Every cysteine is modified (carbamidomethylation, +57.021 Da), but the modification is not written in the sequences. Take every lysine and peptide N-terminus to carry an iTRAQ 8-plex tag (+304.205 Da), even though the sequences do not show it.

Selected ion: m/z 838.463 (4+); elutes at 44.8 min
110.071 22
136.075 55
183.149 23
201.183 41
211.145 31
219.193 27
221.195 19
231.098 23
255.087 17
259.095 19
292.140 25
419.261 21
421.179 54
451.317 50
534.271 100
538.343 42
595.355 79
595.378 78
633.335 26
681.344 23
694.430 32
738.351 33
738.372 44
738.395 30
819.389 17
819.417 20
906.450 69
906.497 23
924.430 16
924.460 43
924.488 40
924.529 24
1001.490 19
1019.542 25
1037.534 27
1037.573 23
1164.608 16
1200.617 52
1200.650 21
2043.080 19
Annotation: 451.317 -> y(1); 538.343 -> y(2); 595.378 -> y(3); 694.430 -> y(4); 924.529 -> y(6); 419.261 -> b(1); 681.344 -> b(3); 738.372 -> b(4); 924.460 -> b(6); 1037.573 -> b(7); 1200.617 -> b(8); 2043.080 -> b(16); 1164.608 -> b(19)^2; 819.417 -> b(5)-H2O; 906.450 -> b(6)-H2O; 1019.542 -> b(7)-H2O; 183.149 -> internal PL-CO; 211.145 -> internal PL; 231.098 -> internal TE; 292.140 -> internal PGH; 421.179 -> internal PGHE; 633.335 -> internal PGHEIV; 110.071 -> immonium H; 136.075 -> immonium Y
Peptide call: NDFGVSIYPLVPGHEIVGEVTEVGSK (very high, 99%)
Modifications: only the fixed ones | Elemental formula: C138[13C]14H240N36[15N]2O46 | Monoisotopic mass: 3349.8019 Da | Share of listed intensity explained: 61% | From protein: mannitol dehydrogenase (Ahy_Scaffold1g107482, A0A444WW01)

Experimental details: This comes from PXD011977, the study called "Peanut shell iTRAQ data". Sample from Arachis hypogaea. Recorded for this sample: run type: fraction series; material: shell; extract: high-pH reversed-phase peptide fraction; itraq channels: mixed treatment conditions. The peptides come from proteins digested with trypsin. Instrument used: TripleTOF 5600.